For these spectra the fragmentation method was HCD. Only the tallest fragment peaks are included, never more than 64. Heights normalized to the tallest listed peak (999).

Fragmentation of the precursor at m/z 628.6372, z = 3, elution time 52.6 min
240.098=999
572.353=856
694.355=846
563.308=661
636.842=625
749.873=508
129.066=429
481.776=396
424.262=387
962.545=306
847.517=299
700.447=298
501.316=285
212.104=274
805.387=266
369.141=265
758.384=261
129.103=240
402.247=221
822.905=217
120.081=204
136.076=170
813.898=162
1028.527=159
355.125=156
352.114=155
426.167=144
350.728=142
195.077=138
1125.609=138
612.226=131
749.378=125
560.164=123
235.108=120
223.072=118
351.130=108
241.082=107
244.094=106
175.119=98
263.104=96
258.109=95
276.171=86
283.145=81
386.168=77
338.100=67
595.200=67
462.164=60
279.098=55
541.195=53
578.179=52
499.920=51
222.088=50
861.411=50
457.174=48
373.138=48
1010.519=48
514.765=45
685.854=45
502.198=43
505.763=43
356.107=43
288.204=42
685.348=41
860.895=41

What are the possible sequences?
[-17.0265]-QQEQDFYDFKAVNIR
How sure: 0.99
Not ruled out: none found

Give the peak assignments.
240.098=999 b_2+
572.353=856 y_5+
694.355=846 y_11++
563.308=661 y_9++
636.842=625 y_10++
749.873=508 y_12-NH3++
129.066=429 ?
481.776=396 y_8++
424.262=387 y_7++
962.545=306 y_8+
847.517=299 y_7+
700.447=298 y_6+
501.316=285 y_4+
212.104=274 a_2+
805.387=266 ?
369.141=265 b_3+
758.384=261 y_12++
129.103=240 ?
402.247=221 y_3+
822.905=217 y_13++
120.081=204 imm F
136.076=170 imm Y
813.898=162 y_13-H2O++
1028.527=159 ?
355.125=156 internal EQD-H2O
352.114=155 b_3-NH3+
426.167=144 internal DFY
350.728=142 y_6++
195.077=138 ?
1125.609=138 y_9+
612.226=131 b_5+
749.378=125 y_12-H2O++
560.164=123 ?
235.108=120 internal DF-CO
223.072=118 b_2-NH3+
351.130=108 b_3-H2O+
241.082=107 ?
244.094=106 internal QD
175.119=98 y_1+
263.104=96 internal DF
258.109=95 internal QE
276.171=86 internal FK
283.145=81 ?
386.168=77 internal QEQ
338.100=67 ?
595.200=67 b_5-NH3+
462.164=60 ?
279.098=55 internal YD
541.195=53 internal DFYD
578.179=52 ?
499.920=51 ?
222.088=50 b_2-H2O+
861.411=50 ?
457.174=48 ?
373.138=48 internal EQD
1010.519=48 ?
514.765=45 ?
685.854=45 y_11-H2O++ isotope
502.198=43 ?
505.763=43 ?
356.107=43 ?
288.204=42 y_2+
685.348=41 y_11-H2O++
860.895=41 ?

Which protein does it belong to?
Glutathione peroxidase 7 (GPX7, Q96SL4), residues 20 to 34.

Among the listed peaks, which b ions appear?
b2, b3 and b5.